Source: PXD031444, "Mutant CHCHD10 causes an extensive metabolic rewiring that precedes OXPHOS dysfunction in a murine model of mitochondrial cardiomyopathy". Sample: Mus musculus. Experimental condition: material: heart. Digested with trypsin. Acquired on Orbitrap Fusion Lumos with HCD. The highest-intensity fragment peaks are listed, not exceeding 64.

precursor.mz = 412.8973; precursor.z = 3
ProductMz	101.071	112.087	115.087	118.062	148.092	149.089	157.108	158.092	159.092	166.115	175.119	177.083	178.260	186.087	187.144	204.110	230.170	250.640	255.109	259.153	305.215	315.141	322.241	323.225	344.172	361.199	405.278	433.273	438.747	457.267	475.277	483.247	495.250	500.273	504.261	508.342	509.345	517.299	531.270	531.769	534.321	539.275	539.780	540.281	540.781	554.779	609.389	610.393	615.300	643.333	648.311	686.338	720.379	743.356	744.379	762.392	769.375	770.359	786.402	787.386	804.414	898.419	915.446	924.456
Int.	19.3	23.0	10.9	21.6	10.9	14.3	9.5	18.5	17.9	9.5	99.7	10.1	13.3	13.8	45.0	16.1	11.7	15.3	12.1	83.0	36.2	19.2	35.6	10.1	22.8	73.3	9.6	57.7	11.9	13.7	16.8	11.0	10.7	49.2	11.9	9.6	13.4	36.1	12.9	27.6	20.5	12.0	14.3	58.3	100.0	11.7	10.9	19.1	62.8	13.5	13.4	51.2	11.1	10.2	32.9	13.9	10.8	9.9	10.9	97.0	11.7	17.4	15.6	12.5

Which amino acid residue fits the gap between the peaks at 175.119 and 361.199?
The observed gap, 186.080, agrees with the residue mass of tryptophan (W), 186.079.

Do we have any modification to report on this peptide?
Yes. What should be reported: a TMTpro tag on the N-terminus.

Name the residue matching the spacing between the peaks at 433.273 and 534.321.
Observed 101.048, residue mass 101.048, matched to threonine (T).

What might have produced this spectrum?
[TMTpro]-QTADRWR
Chance of being right: 99%

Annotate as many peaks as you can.
y1 (175.119), y6-NH3 (787.386), y3++ (259.153), y2 (361.199), y4-NH3 (615.300), b1 (433.273), y5-NH3 (686.338), y3-NH3 (500.273), whole tag (305.215), y3 (517.299), R-NH3 immonium (112.087), y2-NH3 (344.172), b2 (534.321), Q immonium (101.071), y1-NH3 (158.092), W immonium (159.092), y3-NH3++ (250.640), b5++ (438.747), y6 (804.414), b4 (720.379), y6-H2O (786.402), a1 (405.278), y1-H2O (157.108)

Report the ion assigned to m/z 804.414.
The signal at m/z 804.414 corresponds to y6, namely the last 6 residues (TADRWR), charge 1+.

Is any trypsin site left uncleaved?
Missed cleavages: 1; C-terminal to R5.

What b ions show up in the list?
b1, b2, b4 and b5.